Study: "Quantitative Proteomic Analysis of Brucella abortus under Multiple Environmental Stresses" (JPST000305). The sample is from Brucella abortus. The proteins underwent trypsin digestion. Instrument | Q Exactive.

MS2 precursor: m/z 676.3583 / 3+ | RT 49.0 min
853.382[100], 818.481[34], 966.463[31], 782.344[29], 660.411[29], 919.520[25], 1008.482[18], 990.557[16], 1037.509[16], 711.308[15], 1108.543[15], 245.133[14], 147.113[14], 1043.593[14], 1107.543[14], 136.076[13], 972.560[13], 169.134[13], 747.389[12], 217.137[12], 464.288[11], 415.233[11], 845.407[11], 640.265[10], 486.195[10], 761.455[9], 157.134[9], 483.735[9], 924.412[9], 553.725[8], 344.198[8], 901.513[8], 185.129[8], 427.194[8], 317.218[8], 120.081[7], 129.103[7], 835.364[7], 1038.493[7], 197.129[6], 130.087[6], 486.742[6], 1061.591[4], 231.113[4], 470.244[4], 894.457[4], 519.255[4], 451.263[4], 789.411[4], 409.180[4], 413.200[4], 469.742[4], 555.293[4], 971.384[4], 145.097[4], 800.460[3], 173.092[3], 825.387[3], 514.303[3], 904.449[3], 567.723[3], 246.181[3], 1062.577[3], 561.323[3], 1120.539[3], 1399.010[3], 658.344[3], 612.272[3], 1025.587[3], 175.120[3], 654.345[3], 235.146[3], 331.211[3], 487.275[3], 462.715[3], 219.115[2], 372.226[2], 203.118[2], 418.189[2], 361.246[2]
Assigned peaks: 147.113 = y1 +K | 246.181 = y2 +V | 317.218 = y3 +A | 464.288 = y4 +F | 660.411 = y6 +PV | 761.455 = y7 +T | 818.481 = y8 +G | 919.520 = y9 +T | 990.557 = y10 +A | 1061.591 = y11 +A | 640.265 = b6 | 711.308 = b7 +A | 782.344 = b8 +A | 853.382 = b9 +A | 427.194 = b9^2+ | 966.463 = b10 +I | 483.735 = b10^2+ | 1037.509 = b11 +A | 519.255 = b11^2+ | 1108.543 = b12 +A | 129.103 = y1-H2O | 130.087 = y1-NH3 | 372.226 = y7-H2O^2+ | 800.460 = y8-H2O | 901.513 = y9-H2O | 451.263 = y9-H2O^2+ | 972.560 = y10-H2O | 487.275 = y10-NH3^2+ | 1043.593 = y11-H2O | 835.364 = b9-H2O | 418.189 = b9-H2O^2+ | 612.272 = a6 | 825.387 = a9 | 145.097 = int. AT-CO | 157.134 = int. AI-CO | 169.134 = int. PV-CO | 173.092 = int. AT | 185.129 = int. AI | 197.129 = int. PV | 344.198 = int. PVF | 415.233 = int. PVFA | 514.303 = int. PVFAV | 120.081 = Imm-F
Proposed sequence: STQDHAAAAIAATGTPVFAVK (confidence 0.99)
PTMs: none; Matched intensity: 72%; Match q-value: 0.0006; Protein's organism: Brucella abortus; Measured neutral mass: 2026.053 Da; Residues whose order the peaks leave open: S1-A6, P16-V17